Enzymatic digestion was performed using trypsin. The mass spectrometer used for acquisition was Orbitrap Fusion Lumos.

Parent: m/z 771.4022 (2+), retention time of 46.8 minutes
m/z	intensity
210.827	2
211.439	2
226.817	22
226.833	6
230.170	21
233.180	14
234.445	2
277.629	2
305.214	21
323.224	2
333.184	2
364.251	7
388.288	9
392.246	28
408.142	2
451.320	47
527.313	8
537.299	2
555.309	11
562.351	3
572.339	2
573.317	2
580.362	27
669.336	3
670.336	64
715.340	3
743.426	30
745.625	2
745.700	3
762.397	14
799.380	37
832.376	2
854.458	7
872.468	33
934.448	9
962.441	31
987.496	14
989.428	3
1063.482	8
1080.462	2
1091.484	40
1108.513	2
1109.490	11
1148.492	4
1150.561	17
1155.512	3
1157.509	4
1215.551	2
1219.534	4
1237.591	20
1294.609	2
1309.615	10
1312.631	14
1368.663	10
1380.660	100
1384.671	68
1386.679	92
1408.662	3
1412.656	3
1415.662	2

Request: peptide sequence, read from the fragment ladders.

Precursor neutral mass is 1540.790 Da (m/z 771.4022, charge state 2+).

The y series is read from the C-terminus and starts from water plus a proton (19.018):
y1 451.320: +432.302 = K(+304.21)
y2 580.362: +129.042 = E
y3 743.426: +163.064 = Y
y4 872.468: +129.042 = E
y5 987.496: +115.028 = D
y6 1150.561: +163.065 = Y
Beyond the last y ion, up to the whole peptide (MH+): 391.24 = S with the terminal +304.21

Take a proton (1.007) as the start and read the b series from the N-terminus:
b1 392.246: +391.239 = S with the terminal +304.21
b2 555.309: +163.063 = Y
b3 670.336: +115.027 = D
b4 799.380: +129.044 = E
b5 962.441: +163.061 = Y
b6 1091.484: +129.043 = E
Delta mass, final b ion to full peptide (MH+ minus water): 432.30 = K(+304.21)

Match: (tmtpro)-SYDEYEK(tmtpro), calculated mass 1540.791 Da.

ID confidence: 0.99
Assignments: b3 (670.336); y1 (451.320); b6 (1091.484); b4 (799.380); y4 (872.468); b5 (962.441); y3 (743.426); b1 (392.246); y2 (580.362); tag ion (305.214); y6 (1150.561); y5 (987.496); precursor-18(2+) (762.397); b2 (555.309); a5 (934.448); a2 (527.313); y4-18 (854.458); a1 (364.251); y2-18 (562.351); internal YDE (408.142); b2-18 (537.299)